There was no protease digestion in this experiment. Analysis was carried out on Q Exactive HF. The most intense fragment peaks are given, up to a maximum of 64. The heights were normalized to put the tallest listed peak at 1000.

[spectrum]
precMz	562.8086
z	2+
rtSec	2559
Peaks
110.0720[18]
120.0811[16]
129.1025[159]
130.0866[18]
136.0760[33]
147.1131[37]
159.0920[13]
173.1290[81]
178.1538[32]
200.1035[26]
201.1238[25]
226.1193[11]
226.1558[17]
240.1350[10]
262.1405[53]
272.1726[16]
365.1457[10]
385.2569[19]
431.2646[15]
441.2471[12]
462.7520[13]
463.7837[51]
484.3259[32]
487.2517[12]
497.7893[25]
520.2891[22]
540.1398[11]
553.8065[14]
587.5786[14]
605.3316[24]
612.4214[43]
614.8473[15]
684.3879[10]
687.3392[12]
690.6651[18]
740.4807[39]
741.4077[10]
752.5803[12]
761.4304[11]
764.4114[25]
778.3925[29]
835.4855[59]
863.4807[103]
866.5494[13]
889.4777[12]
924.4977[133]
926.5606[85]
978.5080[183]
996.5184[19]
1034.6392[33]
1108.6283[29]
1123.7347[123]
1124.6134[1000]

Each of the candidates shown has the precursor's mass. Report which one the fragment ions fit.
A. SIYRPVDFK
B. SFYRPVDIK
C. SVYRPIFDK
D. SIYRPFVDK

The answer is D. Ion types: b and y; matched: 8 for A, 2 for B, 4 for C and 11 for D.

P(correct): 0.99
What each peak is:
imm F	120.0811
y1-18	129.1025
y1-17	130.0866
imm Y	136.0760
y1	147.1131
a2	173.1290
b2	201.1238
y2	262.1405
y7^2+	462.7520
b4	520.2891
precursor-18^2+	553.8065
y5	605.3316
y6	761.4304
b6	764.4114
a7	835.4855
b7	863.4807
y7	924.4977
b8	978.5080
precursor	1124.6134
Another precursor seems to contribute: AQWQKVLPR/2 at m/z 563.33, with b2 200.1035, y2 272.1726, y3 385.2569, y4 484.3259, y5 612.4214, y6 740.4807, b6 741.4077, y7 926.5606